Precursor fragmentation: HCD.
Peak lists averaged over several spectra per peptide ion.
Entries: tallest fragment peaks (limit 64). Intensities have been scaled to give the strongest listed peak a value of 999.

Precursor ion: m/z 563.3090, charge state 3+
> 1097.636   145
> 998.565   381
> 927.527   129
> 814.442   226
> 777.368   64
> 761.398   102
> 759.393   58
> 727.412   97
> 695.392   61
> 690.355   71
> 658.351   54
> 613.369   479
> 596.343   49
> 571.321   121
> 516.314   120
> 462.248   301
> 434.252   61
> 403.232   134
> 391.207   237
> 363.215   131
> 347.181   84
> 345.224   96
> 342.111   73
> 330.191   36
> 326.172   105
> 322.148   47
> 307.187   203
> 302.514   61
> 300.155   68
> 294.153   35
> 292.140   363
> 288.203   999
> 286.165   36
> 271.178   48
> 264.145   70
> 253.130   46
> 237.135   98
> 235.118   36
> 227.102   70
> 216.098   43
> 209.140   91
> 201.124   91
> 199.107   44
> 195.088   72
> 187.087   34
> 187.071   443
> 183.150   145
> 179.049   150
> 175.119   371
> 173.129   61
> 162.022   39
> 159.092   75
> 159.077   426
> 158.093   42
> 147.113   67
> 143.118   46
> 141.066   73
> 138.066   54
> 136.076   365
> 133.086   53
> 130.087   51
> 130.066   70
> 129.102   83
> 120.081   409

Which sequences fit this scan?
DALPGHVAISNPLDLR
Conf.: secure, 99%
Other candidates: none found

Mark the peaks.
175.119 y1, 288.203 y2, 403.232 y3, 516.314 y4, 613.369 y5, 307.187 y5²⁺, 727.412 y6, 814.442 y7, 927.527 y8, 998.565 y9, 1097.636 y10, 187.071 b2, 300.155 b3, 690.355 b7, 761.398 b8, 158.093 y1-NH3, 271.178 y2-NH3, 596.343 y5-NH3, 159.077 a2, 173.129 internal IS-CO, 195.088 internal GH, 201.124 internal IS, 209.140 internal HV-CO, 237.135 internal HV, 292.140 internal PGH, 294.153 internal GHV, 326.172 internal PLD, 391.207 internal PGHV, 462.248 internal PGHVA

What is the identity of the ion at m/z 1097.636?
m/z 1097.636 is assigned as y10, that is, the last 10 residues (VAISNPLDLR), charge 1+.

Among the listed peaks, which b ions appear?
b2, b3, b7 and b8.

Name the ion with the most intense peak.
The peak at m/z 288.203 is y2: the last 2 residues (LR), charge 1+.

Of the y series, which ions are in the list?
y1, y2, y3, y4, y5, y6, y7, y8, y9 and y10.